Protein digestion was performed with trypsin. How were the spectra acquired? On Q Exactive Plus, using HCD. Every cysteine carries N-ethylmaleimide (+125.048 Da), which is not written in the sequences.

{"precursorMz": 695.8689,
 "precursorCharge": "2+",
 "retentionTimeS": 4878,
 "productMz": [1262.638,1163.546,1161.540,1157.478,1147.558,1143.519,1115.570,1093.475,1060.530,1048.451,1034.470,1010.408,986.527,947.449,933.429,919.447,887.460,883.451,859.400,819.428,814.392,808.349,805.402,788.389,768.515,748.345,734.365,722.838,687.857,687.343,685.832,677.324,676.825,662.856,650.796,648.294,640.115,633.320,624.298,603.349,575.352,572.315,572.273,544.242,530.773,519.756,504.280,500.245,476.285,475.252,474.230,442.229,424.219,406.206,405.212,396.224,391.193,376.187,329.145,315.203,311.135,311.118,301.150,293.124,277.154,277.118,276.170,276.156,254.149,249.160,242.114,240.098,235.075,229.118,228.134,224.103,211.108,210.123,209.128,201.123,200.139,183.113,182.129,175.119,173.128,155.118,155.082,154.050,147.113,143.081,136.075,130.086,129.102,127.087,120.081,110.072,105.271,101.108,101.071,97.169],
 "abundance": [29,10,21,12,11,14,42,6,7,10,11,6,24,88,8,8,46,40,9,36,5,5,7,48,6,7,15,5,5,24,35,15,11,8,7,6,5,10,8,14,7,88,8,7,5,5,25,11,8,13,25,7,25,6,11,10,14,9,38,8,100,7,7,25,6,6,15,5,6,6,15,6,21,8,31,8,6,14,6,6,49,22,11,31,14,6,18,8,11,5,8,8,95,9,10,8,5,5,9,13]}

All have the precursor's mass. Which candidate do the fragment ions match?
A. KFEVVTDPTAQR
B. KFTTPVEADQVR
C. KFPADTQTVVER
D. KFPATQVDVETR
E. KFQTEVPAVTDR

Selected: A, KFEVVTDPTAQR. Totals of matched b and y ions: 13 for A, 4 for B, 6 for C, 8 for D and 5 for E.

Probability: 0.99
Fragment annotation:
y5	572.315
y7	788.389
y8	887.460
y10	1115.570
b7	819.428
y1	175.119
y11	1262.638
b4	504.280
y9	986.527
y6	687.343
b2	276.170
b5	603.349
int(FEVV)	475.252
b3	405.212
immonium F	120.081
int(FEV)	376.187
immonium Q	101.071
a4	476.285
a5	575.352
int(TAQ)	301.150
a1	101.108